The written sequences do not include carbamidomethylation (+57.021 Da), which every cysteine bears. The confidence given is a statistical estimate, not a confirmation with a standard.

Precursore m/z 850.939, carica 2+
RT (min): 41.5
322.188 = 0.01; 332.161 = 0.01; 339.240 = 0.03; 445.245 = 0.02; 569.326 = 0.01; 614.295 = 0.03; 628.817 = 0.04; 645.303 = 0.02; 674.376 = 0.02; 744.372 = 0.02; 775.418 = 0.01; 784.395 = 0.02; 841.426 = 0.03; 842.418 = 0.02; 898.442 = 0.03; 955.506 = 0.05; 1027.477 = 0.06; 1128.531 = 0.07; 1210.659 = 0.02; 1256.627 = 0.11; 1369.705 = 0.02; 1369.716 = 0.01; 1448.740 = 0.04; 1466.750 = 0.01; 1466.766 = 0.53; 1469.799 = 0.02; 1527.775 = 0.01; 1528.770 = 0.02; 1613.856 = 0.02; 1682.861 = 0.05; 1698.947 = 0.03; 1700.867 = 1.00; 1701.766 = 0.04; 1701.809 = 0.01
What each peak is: 322.188 = y(2); 614.295 = y(4); 784.395 = y(6); 898.442 = y(7); 1027.477 = y(8); 1128.531 = y(9); 1256.627 = y(10); 628.817 = y(10)^2+; 1369.716 = y(11); 1466.766 = y(12); 332.161 = b(3); 445.245 = b(4); 1448.740 = y(12)-18; 842.418 = p-17^2+; 1700.867 = p; 339.240 = internal PLK; 569.326 = internal PLKTE
Top hit: SFPLKTENGIYEFR
ID confidence: firm, 99%
Modified residues: none; Molecular formula: C79H117N19O23; Protein: T9SS C-terminal target domain-containing protein (D1632_01235, A0A3M7LGC4); Taxon: Chryseobacterium nematophagum; Precursor neutral mass: 1699.863 Da; Peptide ends: one end was not made by the enzyme

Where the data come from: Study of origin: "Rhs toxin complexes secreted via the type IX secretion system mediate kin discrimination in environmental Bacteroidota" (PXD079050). The sample was prepared from Chryseobacterium nematophagum. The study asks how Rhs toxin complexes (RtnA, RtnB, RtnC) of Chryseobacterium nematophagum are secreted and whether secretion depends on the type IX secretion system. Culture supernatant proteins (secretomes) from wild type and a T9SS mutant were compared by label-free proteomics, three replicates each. The sample: material: culture supernatant (secreted proteins); genotype: wild type; time: overnight culture; extract: TCA precipitation. Protein cleavage by trypsin. These spectra were measured on timsTOF HT.